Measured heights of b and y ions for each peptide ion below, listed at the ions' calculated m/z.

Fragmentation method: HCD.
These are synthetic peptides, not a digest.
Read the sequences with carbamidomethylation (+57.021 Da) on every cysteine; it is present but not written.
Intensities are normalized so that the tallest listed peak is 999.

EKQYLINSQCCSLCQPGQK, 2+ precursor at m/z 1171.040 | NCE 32
<peaks>
258.145	130 <b2>
332.193	60 <y3>
386.203	180 <b3>
429.246	999 <y4>
549.267	90 <b4>
557.304	50 <y5>
662.351	130 <b5>
717.335	190 <y6>
775.435	120 <b6>
830.419	50 <y7>
889.478	30 <b7>
917.451	90 <y8>
1033.958	30 <b17(2+)>
1077.482	100 <y9>
1106.519	30 <y18(2+)>
1237.512	150 <y10>
1365.571	70 <y11>
1452.603	190 <y12>
1566.646	380 <y13>
1679.730	150 <y14>
1784.776	40 <b14>
1792.814	80 <y15>
1912.835	70 <b15>
</peaks>

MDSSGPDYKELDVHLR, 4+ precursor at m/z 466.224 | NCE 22
<peaks>
213.135	50 <y3(2+)>
247.075	260 <b2>
262.669	390 <y4(2+)>
288.203	40 <y2>
334.107	30 <b3>
376.724	10 <y6(2+)>
391.552	290 <y9(3+)>
425.262	70 <y3>
441.246	10 <y7(2+)>
481.253	200 <y12(3+)>
505.293	20 <y8(2+)>
510.263	240 <y13(3+)>
524.330	10 <y4>
539.274	949 <y14(3+)>
577.616	999 <y15(3+)>
586.825	70 <y9(2+)>
639.357	40 <y5>
669.780	60 <b12(2+)>
690.240	20 <b7>
692.865	140 <y11(2+)>
721.375	240 <y12(2+)>
764.891	220 <y13(2+)>
</peaks>

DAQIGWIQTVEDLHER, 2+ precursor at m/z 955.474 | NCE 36
<peaks>
175.119	240 <y1>
187.071	509 <b2>
304.162	110 <y2>
315.130	879 <b3>
428.214	160 <b4>
441.220	220 <y3>
485.235	240 <b5>
554.305	999 <y4>
669.331	310 <y5>
671.315	100 <b6>
798.374	300 <y6>
897.442	290 <y7>
998.490	579 <y8>
1126.549	779 <y9>
1239.633	769 <y10>
1425.712	270 <y11>
1482.734	500 <y12>
</peaks>

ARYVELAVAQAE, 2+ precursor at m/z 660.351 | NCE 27
<peaks>
148.060	250 <y1>
219.098	599 <y2>
347.156	150 <y3>
402.224	430 <b7(2+)>
418.193	170 <y4>
451.758	500 <b8(2+)>
487.277	440 <b9(2+)>
490.277	60 <b4>
551.306	70 <b10(2+)>
586.825	210 <b11(2+)>
619.320	110 <b5>
732.404	190 <b6>
803.441	699 <b7>
902.509	999 <b8>
973.547	619 <b9>
1101.605	559 <b10>
1172.642	70 <b11>
</peaks>

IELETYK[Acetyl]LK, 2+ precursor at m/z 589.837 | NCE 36
<peaks>
147.113	70 <y1>
243.134	999 <b2>
260.197	130 <y2>
356.218	50 <b3>
430.302	380 <y3>
593.366	230 <y4>
694.413	500 <y5>
823.456	380 <y6>
936.540	649 <y7>
1065.583	250 <y8>
</peaks>

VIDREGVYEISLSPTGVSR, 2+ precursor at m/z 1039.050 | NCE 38
<peaks>
175.119	549 <y1>
213.160	140 <b2>
262.151	160 <y2>
328.187	50 <b3>
418.241	80 <y4>
484.288	240 <b4>
531.267	60 <b9(2+)>
613.330	60 <b5>
616.341	390 <y6>
703.373	290 <y7>
769.420	140 <b7>
816.457	150 <y8>
875.460	999 <y16(2+)>
903.489	460 <y9>
932.484	140 <b8>
932.974	60 <y17(2+)>
1016.573	490 <y10>
1061.526	559 <b9>
1145.616	260 <y11>
1174.610	160 <b10>
1261.642	180 <b11>
1308.679	509 <y12>
1374.726	60 <b12>
1461.758	150 <b13>
1464.769	280 <y14>
1593.812	70 <y15>
</peaks>

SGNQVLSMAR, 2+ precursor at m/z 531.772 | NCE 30
<peaks>
145.061	60 <b2>
175.119	80 <y1>
246.156	50 <y2>
259.104	100 <b3>
377.197	80 <y3>
387.162	160 <b4>
464.229	420 <y4>
486.231	90 <b5>
577.313	999 <y5>
676.381	480 <y6>
804.440	170 <y7>
918.483	20 <y8>
</peaks>

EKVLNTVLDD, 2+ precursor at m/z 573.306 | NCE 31
<peaks>
134.045	280 <y1>
249.072	999 <y2>
258.145	70 <b2>
343.198	30 <b6(2+)>
357.213	140 <b3>
362.156	310 <y3>
392.732	40 <b7(2+)>
461.224	30 <y4>
470.297	140 <b4>
562.272	30 <y5>
584.340	80 <b5>
685.388	230 <b6>
784.456	270 <b7>
897.540	140 <b8>
1012.567	50 <b9>
</peaks>

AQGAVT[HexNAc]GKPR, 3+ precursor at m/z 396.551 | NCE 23
<peaks>
200.103	999 <b2>
257.124	280 <b3>
272.172	240 <y2>
328.162	240 <b4>
427.230	100 <b5>
457.288	370 <y4>
494.775	200 <y8(2+)>
</peaks>

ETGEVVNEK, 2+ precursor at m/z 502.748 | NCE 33
<peaks>
147.113	589 <y1>
231.098	80 <b2>
276.155	240 <y2>
288.119	90 <b3>
390.198	799 <y3>
489.267	989 <y4>
588.335	999 <y5>
717.378	160 <y6>
774.399	709 <y7>
875.447	80 <y8>
</peaks>